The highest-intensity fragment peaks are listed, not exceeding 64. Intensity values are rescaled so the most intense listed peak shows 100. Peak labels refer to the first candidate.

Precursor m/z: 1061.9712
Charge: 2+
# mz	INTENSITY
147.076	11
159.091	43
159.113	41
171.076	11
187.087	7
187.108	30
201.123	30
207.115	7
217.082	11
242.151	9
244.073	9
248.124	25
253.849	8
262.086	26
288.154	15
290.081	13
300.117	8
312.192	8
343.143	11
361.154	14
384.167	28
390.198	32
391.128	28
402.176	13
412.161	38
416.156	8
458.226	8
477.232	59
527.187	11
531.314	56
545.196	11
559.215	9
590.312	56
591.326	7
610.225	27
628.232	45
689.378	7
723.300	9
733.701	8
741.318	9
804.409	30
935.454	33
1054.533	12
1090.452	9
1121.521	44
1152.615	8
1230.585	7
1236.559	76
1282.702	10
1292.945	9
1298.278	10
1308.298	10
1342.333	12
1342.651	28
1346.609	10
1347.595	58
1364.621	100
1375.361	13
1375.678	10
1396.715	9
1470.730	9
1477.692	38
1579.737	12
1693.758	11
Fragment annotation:
- 390.198: y(4)
- 477.232: y(5) +S
- 590.312: y(6) +L
- 689.378: y(7) +V
- 804.409: y(8) +D
- 935.454: y(9) +M
- 1121.521: y(10) +W
- 1236.559: y(11) +D
- 1364.621: y(12) +Q
- 1477.692: y(13) +I
- 1693.758: y(15) +DT
- 545.196: b(5)
- 1346.609: y(12)-18
- 1347.595: y(12)-17
- 412.161: b(4)-18
- 527.187: b(5)-18
- 628.232: b(6)-18
- 741.318: b(7)-18
- 201.123: internal LS
- 217.082: internal DT
- 242.151: internal IQ
- 416.156: internal GGWD
- 458.226: internal DTIQ
- 159.091: Imm-W
Proposed sequence: EGGWDTIQDWMDVLSGGEK
Confidence: confident
Calculated mass: 2121.9313 Da | Cleavages seen: 12 of 18 | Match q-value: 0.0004 | Taxon: Nematostella vectensis | Observed mass: 2121.928 Da | Order not shown by the fragments: E1-W4, G16-K19

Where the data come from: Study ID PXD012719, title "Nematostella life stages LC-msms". The material is from Nematostella vectensis. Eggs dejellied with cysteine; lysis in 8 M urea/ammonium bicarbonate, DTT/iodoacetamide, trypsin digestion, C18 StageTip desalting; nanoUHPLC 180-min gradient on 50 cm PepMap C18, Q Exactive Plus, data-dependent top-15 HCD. Proteins were subjected to digestion with trypsin. Fragments with a clear isotope pattern were recalculated as singly charged ions.